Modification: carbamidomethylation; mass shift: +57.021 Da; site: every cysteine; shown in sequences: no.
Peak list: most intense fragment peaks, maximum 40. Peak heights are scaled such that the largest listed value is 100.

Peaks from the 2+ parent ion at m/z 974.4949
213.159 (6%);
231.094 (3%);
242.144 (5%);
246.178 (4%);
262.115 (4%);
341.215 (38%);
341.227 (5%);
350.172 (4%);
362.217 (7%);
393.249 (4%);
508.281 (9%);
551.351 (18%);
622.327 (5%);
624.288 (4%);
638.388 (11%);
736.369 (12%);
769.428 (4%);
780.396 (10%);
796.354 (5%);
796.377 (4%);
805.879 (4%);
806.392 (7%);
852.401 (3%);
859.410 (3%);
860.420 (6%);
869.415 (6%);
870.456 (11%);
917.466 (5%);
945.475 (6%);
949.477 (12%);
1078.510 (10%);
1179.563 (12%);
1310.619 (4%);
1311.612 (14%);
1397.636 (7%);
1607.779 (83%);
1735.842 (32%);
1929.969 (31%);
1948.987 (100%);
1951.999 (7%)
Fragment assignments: y14 at 1607.779 | b3 at 341.215 | y15 at 1735.842 | b5 at 551.351 | y6 at 736.369 | y10 at 1179.563 | y8 at 949.477 | b6 at 638.388 | y9 at 1078.510 | y4 at 508.281 | y12 at 1397.636 | b2 at 213.159 | y5 at 622.327 | y2 at 246.178 | y11 at 1310.619 | b7 at 769.428 | y15-H2O++ at 859.410
Potential peptides: {"VLQPLSMTENVNNFDVK": 0.99}
Modifications: none
Intensity explained: 52%
Observed mass: 1946.975 Da
Stretches of unproven order: V1-L2, P4-L5, N10-V11, F14-D15, V16-K17

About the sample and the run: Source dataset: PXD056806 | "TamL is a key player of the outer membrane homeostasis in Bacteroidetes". The origin of the sample is Flavobacterium johnsoniae. The sample: medium: CYE medium. Proteins were subjected to digestion with trypsin. The mass spectrometer used for acquisition was timsTOF Pro.